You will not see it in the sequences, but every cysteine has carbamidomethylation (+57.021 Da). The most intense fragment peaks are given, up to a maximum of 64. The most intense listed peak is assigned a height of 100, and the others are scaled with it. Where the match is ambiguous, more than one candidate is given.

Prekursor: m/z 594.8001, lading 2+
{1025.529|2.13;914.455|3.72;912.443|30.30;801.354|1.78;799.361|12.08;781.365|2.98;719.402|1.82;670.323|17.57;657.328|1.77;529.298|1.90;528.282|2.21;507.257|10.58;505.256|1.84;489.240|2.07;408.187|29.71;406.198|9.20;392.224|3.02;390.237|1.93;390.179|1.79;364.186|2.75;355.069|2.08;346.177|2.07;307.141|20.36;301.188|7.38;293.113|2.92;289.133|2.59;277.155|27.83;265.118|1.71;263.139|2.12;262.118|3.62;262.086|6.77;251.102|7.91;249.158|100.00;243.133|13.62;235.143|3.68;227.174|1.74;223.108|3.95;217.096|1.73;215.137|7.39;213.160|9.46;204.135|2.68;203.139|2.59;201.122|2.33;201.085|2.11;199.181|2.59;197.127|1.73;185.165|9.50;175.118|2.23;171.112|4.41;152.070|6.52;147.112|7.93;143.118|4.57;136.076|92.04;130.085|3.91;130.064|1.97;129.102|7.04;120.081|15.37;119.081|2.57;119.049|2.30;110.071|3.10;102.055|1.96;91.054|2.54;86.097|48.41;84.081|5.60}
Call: YILEYVTCK
Probability correct: 99%
PTMs: only the fixed ones
Chemical formula: C55H85N11O16S
Theoretical neutral mass: 1187.5896 Da
Error: -3.4 ppm
Backbone bonds with an ion: 8 of 8
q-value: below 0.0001
Organism: Saccharomyces cerevisiae
Measured neutral mass: 1187.586 Da
Order taken from the database: none
Interpreted peaks: y1 at 147.112, y2 at 307.141, y3 at 408.187, y4 at 507.257, y5 at 670.323, y6 at 799.361, y7 at 912.443, y8 at 1025.529, b2 at 277.155, b3 at 390.237, y1-H2O at 129.102, y1-NH3 at 130.085, y2-H2O at 289.133, y3-H2O at 390.179, y4-H2O at 489.240, a2 at 249.158, int(IL-CO) at 199.181, int(VT) at 201.122, int(LE-CO) at 215.137, int(IL) at 227.174, int(YV-CO) at 235.143, int(LE) at 243.133, int(TC) at 262.086, int(YV) at 263.139, int(EY-CO) at 265.118, int(EY) at 293.113, int(YVT-H2O) at 346.177, int(YVT) at 364.186, int(LEY) at 406.198, immonium K-NH3 at 84.081, immonium L/I at 86.097, immonium E at 102.055, immonium Y at 136.076

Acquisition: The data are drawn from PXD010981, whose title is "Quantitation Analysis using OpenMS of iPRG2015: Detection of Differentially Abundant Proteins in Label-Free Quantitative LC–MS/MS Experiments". The material is from Saccharomyces cerevisiae. Benchmark study testing how statistical analysis affects the detection of differentially abundant proteins in label-free LC-MS/MS. Four samples with a constant yeast tryptic digest background were spiked with six proteins at different known amounts, and each sample was analysed in three acquisitions. This project holds the OpenMS analysis exported to mzTab. The sample: strain: S288c (ATCC 204508); material: tryptic digest of whole cells with spiked-in protein digests; spike-in mixture: sample 1. Protease: trypsin. Fragmentation was carried out by HCD, with Q Exactive as the instrument.